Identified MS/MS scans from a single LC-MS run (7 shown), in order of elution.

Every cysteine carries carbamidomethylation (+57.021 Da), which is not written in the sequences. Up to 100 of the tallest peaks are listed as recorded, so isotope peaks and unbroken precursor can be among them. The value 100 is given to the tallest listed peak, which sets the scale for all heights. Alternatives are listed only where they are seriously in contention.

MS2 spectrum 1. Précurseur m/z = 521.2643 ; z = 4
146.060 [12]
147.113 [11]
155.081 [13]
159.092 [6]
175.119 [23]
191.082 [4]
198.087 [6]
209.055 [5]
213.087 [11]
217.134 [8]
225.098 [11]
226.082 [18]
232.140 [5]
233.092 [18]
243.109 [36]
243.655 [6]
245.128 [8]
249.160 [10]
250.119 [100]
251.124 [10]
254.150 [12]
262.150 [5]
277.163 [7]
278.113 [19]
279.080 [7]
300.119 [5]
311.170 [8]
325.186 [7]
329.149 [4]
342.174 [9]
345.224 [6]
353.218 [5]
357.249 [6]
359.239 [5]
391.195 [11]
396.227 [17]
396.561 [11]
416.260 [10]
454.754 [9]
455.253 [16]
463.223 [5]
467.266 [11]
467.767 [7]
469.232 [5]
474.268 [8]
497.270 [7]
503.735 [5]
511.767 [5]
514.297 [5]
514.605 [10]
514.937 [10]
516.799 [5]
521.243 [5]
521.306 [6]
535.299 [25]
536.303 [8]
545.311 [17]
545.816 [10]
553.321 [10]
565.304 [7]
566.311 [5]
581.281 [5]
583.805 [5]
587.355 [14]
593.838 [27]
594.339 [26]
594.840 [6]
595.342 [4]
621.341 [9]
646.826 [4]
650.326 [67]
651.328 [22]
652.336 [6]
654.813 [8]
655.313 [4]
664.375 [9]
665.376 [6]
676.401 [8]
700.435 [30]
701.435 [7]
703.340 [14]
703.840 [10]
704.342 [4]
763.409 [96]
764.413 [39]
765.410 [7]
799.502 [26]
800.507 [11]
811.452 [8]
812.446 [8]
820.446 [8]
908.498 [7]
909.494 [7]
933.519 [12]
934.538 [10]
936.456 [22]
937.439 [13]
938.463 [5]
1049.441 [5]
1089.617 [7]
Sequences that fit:
* GKNTLYPFAFHCTGMPIK (highly likely)
Marked peaks: y5 = 545.31, y12^2 = 703.34, y1 = 147.11, y12^2 13C = 703.84, y11^2 = 654.81, b5-NH3 = 497.27, y3 = 357.25, y12^3 = 469.23, y10^2 = 581.28, b5 = 514.30, y8-H2O^2 = 463.22, y12^2 13C2 = 704.34, y11^2 13C = 655.31

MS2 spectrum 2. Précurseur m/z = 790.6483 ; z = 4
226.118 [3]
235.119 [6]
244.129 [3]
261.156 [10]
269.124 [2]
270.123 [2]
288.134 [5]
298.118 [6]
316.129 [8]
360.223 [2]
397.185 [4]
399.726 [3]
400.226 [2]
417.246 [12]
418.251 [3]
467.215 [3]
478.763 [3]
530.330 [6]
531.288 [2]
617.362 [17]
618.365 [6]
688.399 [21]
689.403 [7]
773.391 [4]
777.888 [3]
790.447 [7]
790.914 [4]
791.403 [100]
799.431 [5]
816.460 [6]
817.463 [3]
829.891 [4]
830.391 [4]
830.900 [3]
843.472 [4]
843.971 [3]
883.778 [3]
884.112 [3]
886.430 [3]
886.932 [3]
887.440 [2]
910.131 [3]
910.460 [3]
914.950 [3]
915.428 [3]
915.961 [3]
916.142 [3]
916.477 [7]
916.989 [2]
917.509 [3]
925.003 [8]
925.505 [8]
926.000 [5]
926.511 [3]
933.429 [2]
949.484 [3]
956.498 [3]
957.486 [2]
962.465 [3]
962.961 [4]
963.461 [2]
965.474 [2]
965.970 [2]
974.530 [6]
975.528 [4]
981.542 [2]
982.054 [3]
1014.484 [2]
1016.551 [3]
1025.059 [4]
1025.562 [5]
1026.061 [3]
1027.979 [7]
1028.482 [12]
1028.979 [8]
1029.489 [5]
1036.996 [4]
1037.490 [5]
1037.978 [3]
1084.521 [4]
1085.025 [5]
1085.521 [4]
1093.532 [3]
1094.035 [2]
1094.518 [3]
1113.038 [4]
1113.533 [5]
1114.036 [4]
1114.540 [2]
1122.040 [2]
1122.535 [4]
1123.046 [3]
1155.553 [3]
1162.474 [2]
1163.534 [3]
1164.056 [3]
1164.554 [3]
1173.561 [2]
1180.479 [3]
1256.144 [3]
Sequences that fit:
* EWVPHSNTCSLYIRPTMIGTQASLGVNK (almost certain)
Marked peaks: y7 = 688.40, y6 = 617.36, b17-NH3^2 = 1028.48, y4 = 417.25, y2 = 261.16, b17-NH3^2 13C = 1028.98, b2 = 316.13, y17^2 13C = 925.51, y17^2 = 925.00, y17-NH3^2 = 916.48, y7 13C = 689.40, b17-H2O^2 = 1027.98, b2-H2O = 298.12, y6 13C = 618.37, y8 = 816.46, y5 = 530.33, y10 = 974.53, PH internal = 235.12, y17^2 13C2 = 926.00, b19-H2O^2 13C = 1113.53, b17-NH3^2 13C2 = 1029.49, b17^2 13C = 1037.49, y8-NH3 = 799.43, b18-H2O^2 13C = 1085.03, a2 = 288.13, y19^2 13C = 1025.56, b19^2 13C = 1122.54, y10 13C = 975.53, b18-H2O^2 13C2 = 1085.52, b16-H2O^2 13C = 962.96, b19-H2O^2 = 1113.04, b18-H2O^2 = 1084.52, y16^2 = 843.47, b19-H2O^2 13C2 = 1114.04, b17^2 = 1037.00, b3-H2O = 397.19, y19^2 = 1025.06, y9 = 917.51, b19^2 13C2 = 1123.05, b16-H2O^2 = 962.47, b20-NH3^2 13C = 1164.55, b8-H2O^2 = 467.22, b18^2 = 1093.53, y2-NH3 = 244.13, y8 13C = 817.46, y4 13C = 418.25, y10-H2O^2 = 478.76, b20-NH3^2 = 1164.06, y19^2 13C2 = 1026.06, y23^2 = 1256.14, y16^2 13C = 843.97, y19-NH3^2 = 1016.55, y8-H2O^2 = 399.73, b10-H2O = 1180.48, b19-H2O^2 13C3 = 1114.54, b19^2 = 1122.04, b16-H2O^2 13C2 = 963.46, y18^2 = 981.54, y8-H2O^2 13C = 400.23, b8-H2O = 933.43, b18^2 13C = 1094.04, y3 = 360.22, y10-NH3 = 957.49

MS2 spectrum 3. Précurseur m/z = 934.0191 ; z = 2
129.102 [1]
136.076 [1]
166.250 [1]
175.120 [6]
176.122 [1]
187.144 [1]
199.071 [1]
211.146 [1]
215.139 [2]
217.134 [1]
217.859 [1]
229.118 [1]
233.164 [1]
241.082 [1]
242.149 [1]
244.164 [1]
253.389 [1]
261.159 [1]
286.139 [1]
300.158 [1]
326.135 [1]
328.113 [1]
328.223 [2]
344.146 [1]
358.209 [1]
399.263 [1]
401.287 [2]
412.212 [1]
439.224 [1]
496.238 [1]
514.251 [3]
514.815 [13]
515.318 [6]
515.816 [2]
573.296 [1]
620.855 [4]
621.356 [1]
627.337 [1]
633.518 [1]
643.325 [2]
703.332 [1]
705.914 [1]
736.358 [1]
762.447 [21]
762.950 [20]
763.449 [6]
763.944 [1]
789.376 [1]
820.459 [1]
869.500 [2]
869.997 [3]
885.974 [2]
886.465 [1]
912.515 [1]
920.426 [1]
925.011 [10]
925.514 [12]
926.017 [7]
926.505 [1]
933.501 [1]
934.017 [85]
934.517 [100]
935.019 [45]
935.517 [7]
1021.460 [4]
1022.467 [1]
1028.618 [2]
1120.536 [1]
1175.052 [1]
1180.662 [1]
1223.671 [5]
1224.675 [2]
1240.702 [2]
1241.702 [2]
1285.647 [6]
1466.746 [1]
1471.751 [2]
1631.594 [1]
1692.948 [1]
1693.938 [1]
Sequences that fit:
* EVDIGIPDATGRLEILR (almost certain)
Marked peaks: precursor^2 13C = 934.52, precursor^2 = 934.02, precursor^2 13C2 = 935.02, y14^2 = 762.45, y14^2 13C = 762.95, y9^2 = 514.82, precursor-H2O^2 13C = 925.51, precursor-H2O^2 = 925.01, precursor^2 13C3 = 935.52, precursor-H2O^2 13C2 = 926.02, y9^2 13C = 515.32, y14^2 13C2 = 763.45, y1 = 175.12, y11-NH3 = 1223.67, y11^2 = 620.86, b5 = 514.25, y16^2 13C = 870.00, y9 = 1028.62, y11-NH3 13C = 1224.68, y3 = 401.29, y9^2 13C2 = 515.82, y11 13C = 1241.70, y11 = 1240.70, y16^2 = 869.50, y11^2 13C = 621.36, b14 = 1466.75, b5-H2O = 496.24, b6 = 627.34, b2 = 229.12, b3-H2O = 326.14, b3 = 344.15, b4-H2O = 439.22, DIG internal = 286.14, y14^2 13C3 = 763.94, y13^2 = 705.91, y1 13C = 176.12, IP internal = 211.15

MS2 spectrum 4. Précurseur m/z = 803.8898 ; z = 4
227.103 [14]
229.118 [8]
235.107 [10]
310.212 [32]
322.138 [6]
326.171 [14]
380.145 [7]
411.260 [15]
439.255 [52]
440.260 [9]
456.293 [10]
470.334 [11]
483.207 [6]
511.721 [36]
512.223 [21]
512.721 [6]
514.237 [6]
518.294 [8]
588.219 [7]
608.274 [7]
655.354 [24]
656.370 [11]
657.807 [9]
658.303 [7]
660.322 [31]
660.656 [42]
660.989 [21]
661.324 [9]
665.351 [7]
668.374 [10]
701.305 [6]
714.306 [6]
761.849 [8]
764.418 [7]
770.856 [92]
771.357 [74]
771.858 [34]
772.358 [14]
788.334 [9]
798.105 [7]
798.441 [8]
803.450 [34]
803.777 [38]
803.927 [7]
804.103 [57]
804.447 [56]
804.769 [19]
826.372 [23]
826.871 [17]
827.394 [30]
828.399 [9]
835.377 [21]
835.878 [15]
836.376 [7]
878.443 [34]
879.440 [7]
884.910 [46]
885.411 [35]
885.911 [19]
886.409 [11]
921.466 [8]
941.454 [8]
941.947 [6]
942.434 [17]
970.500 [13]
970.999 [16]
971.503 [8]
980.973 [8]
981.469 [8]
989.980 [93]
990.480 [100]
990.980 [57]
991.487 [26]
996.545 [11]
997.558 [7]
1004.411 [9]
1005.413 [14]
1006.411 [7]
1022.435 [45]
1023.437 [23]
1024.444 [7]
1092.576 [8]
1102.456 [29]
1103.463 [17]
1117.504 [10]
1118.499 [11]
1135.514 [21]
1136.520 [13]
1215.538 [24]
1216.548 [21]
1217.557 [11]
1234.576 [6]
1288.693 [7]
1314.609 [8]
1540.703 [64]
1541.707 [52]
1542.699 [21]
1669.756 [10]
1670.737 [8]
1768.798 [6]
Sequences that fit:
* YASICQQNGLVPIVEPEVLCDGDHTLER (almost certain)
Marked peaks: y17^2 13C = 990.48, y17^2 = 989.98, y13^2 = 770.86, y13^2 13C = 771.36, y13 = 1540.70, y17^2 13C2 = 990.98, y13 13C = 1541.71, PIVE internal = 439.26, y15^2 = 884.91, b9 = 1022.44, y17^3 13C = 660.66, y15^2 13C = 885.41, y13^2 13C2 = 771.86, LVP internal = 310.21, y17^3 = 660.32, y7 = 827.39, y9 = 1102.46, y17^2 13C3 = 991.49, y5 = 655.35, y10 = 1215.54, y14-H2O^2 = 826.37, b9 13C = 1023.44, b10 = 1135.51, y10 13C = 1216.55, y13 13C2 = 1542.70, y14^2 = 835.38, y17^3 13C2 = 660.99, y15^2 13C2 = 885.91, y14-H2O^2 13C = 826.87, y8 = 942.43, y9 13C = 1103.46, y14^2 13C = 835.88, y13^2 13C3 = 772.36, VEP internal = 326.17, EP internal = 227.10, b9-NH3 = 1005.41, b10 13C = 1136.52, b10-NH3 = 1118.50, y10 13C2 = 1217.56, y15^2 13C3 = 886.41, b2 = 235.11, b10-H2O = 1117.50, y14 = 1669.76, PIVE internal 13C = 440.26, y17^3 13C3 = 661.32, y7 13C = 828.40, y11^2 = 657.81, b9-H2O = 1004.41, y17-H2O^2 13C = 981.47, VE internal = 229.12, y11 = 1314.61, y17-H2O^2 = 980.97, y4 = 518.29, y13-H2O^2 = 761.85, y16^2 = 941.45, y14^2 13C2 = 836.38, PIVEPE internal = 665.35, y10^2 = 608.27, b9 13C2 = 1024.44, b9-NH3 13C = 1006.41, b11 = 1234.58, y15 = 1768.80, b3 = 322.14, y13^3 = 514.24

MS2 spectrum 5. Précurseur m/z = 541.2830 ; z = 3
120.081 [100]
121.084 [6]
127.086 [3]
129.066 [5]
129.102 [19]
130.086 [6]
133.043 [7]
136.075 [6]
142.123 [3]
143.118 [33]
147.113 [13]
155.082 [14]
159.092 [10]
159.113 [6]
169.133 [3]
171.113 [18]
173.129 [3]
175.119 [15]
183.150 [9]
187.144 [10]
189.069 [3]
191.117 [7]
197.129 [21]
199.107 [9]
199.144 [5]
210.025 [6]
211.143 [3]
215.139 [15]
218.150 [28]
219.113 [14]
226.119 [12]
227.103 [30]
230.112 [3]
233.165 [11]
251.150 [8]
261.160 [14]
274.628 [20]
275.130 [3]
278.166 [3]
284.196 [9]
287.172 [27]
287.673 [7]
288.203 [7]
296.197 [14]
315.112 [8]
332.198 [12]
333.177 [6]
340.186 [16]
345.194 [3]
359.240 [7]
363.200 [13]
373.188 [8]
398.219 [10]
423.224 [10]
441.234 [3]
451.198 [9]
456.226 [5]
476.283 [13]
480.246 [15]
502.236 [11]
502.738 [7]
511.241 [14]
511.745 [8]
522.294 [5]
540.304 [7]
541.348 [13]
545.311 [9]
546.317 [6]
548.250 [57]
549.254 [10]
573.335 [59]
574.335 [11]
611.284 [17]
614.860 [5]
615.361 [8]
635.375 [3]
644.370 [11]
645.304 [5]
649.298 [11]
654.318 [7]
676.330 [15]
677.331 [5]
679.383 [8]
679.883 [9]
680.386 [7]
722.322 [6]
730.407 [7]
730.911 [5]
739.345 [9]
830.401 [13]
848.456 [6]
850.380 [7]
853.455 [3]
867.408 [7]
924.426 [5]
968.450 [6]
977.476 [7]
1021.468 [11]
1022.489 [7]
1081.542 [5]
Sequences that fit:
* GILFAVPGAFTPGCSK (almost certain)
Marked peaks: immonium F = 120.08, y5 = 548.25, a2 = 143.12, y5^2 = 274.63, y1-H2O = 129.10, b2 = 171.11, y10^2 = 511.24, y1 = 147.11, LFA internal = 332.20, PGA internal = 226.12, y10-H2O^2 = 502.24, y6 = 649.30, y10 = 1021.47, y5 13C = 549.25, y4 = 451.20, b3 = 284.20, PGAF internal = 373.19, y10^2 13C = 511.75, PGC internal = 315.11, y8-NH3 = 850.38, y8 = 867.41, immonium C(cam) = 133.04, y10-H2O^2 13C = 502.74, immonium F 13C = 121.08, y1-NH3 = 130.09, y9 = 924.43, y5^2 13C = 275.13

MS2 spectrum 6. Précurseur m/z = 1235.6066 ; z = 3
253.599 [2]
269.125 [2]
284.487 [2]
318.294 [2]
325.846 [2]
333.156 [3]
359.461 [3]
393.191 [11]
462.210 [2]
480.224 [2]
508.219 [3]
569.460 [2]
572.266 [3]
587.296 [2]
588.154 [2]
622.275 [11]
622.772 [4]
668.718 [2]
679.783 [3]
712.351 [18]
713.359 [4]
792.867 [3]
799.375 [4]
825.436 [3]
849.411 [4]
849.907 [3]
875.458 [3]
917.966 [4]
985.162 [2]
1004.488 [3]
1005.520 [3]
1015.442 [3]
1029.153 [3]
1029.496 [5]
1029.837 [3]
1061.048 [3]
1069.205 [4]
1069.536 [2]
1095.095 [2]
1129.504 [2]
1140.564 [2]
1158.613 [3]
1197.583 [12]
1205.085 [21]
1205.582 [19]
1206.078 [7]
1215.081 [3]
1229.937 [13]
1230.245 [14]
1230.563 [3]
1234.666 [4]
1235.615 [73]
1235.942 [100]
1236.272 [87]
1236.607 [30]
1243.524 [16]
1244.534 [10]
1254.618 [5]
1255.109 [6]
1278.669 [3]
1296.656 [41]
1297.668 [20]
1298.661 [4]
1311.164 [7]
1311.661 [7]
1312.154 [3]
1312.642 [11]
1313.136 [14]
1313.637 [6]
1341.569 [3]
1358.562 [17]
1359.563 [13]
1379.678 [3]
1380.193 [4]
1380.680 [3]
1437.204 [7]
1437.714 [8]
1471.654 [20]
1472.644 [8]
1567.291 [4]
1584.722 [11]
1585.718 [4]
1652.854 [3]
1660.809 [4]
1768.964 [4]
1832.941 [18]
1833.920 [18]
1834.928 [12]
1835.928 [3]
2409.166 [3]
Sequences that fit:
* AGSAVDAFIDHLVPLLESGDIIIDGGNSEYKDSMR (highly likely)
Marked peaks: precursor^3 13C = 1235.94, precursor^3 13C2 = 1236.27, precursor^3 = 1235.62, b13 = 1296.66, precursor^3 13C3 = 1236.61, y22^2 = 1205.09, b13 13C = 1297.67, y13 = 1471.65, y22^2 13C = 1205.58, y12 = 1358.56, y11 = 1243.52, precursor-NH3^3 = 1229.94, y12 13C = 1359.56, b12 = 1197.58, y11^2 = 622.28, y3 = 393.19, y14 = 1584.72, y11 13C = 1244.53, y26^2 13C = 1437.71, y24^2 = 1311.16, y24^2 13C = 1311.66, y26^2 = 1437.20, y22^2 13C2 = 1206.08, y23^2 13C = 1255.11, y23^2 = 1254.62, y14 13C = 1585.72, y11^2 13C = 622.77, y6 = 799.38, y15^2 = 849.41, y28^2 = 1567.29, b13 13C2 = 1298.66, y15^2 13C = 849.91, y25^2 = 1379.68, y12^2 = 679.78, y4 = 508.22, b21^2 = 1061.05, b7 = 572.27, y22 = 2409.17, y24^2 13C2 = 1312.15, y8 = 1015.44, y14^2 = 792.87, b20^2 = 1004.49, b13-H2O = 1278.67, y9 = 1129.50, b4-H2O = 269.13

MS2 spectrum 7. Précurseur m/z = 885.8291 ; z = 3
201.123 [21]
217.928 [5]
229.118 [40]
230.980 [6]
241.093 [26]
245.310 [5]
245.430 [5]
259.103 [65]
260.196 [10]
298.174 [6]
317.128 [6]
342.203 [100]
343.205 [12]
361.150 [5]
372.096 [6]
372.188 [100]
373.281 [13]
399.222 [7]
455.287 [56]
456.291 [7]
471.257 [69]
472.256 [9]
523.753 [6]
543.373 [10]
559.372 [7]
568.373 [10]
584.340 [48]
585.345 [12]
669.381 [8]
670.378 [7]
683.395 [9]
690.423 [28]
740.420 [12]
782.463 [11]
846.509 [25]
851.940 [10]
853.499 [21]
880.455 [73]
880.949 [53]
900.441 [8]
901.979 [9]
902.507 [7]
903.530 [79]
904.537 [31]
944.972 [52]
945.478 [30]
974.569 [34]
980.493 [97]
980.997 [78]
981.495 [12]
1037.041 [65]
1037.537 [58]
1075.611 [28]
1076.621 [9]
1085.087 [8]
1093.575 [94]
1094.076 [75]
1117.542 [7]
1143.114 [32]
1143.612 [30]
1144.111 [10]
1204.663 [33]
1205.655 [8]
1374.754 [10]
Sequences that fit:
* DLLLLDVAPLSMGIETAGGVMSVLIK (almost certain)
Marked peaks: b3 = 342.20, y9 = 903.53, b4 = 455.29, b2 = 229.12, y10 = 974.57, y12 = 1204.66, y9 13C = 904.54, y11 = 1075.61, y6 = 690.42, y8 = 846.51, a2 = 201.12, b8 = 853.50, y3 = 373.28, b3 13C = 343.21, b7 = 782.46, b5 = 568.37, y2 = 260.20, y14 = 1374.75, y18^2 = 901.98, b6 = 683.40, y11 13C = 1076.62, LDVA internal = 399.22, b4 13C = 456.29, y5 = 559.37, PLS internal = 298.17

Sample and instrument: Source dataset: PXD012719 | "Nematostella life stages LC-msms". Species sampled: Nematostella vectensis. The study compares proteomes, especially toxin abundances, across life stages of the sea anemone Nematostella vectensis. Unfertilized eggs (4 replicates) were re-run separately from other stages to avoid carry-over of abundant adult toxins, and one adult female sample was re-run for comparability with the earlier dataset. Cleavage enzyme: trypsin. Fragmentation: HCD; instrument: Q Exactive.